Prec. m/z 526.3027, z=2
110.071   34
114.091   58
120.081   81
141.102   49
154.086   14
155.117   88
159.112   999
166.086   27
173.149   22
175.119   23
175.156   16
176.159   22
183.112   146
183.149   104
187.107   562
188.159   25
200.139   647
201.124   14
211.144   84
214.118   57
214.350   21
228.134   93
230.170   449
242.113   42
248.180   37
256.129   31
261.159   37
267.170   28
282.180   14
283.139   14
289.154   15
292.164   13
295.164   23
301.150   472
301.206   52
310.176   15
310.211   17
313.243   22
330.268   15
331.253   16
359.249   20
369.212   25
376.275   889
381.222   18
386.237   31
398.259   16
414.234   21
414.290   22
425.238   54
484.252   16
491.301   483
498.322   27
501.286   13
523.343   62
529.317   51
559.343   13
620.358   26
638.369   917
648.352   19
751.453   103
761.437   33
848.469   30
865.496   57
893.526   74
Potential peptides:
#1 SVNIFDK[+229.1629] | 0.98
Modifications: a TMT 6/10/11-plex tag on K7
Theoretical neutral mass: 1050.5913 Da
Precursor mass error: -0.4 ppm
Bond coverage: 5 of 6
Observed mass: 1050.591 Da
Order not fixed by the main ion series: S1-V2
Labelled peaks: 120.081 imm F, 159.112 a2, 187.107 b2, 200.139 internal NI-CO, 214.118 internal VN, 228.134 internal NI, 230.170 cleaved tag, 261.159 internal IF, 283.139 b3-H2O, 301.150 b3, 359.249 y1-NH3, 376.275 y1, 386.237 a4, 414.234 b4, 491.301 y2, 620.358 y3-H2O, 638.369 y3, 751.453 y4, 848.469 y5-NH3, 865.496 y5

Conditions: Cleaved with trypsin.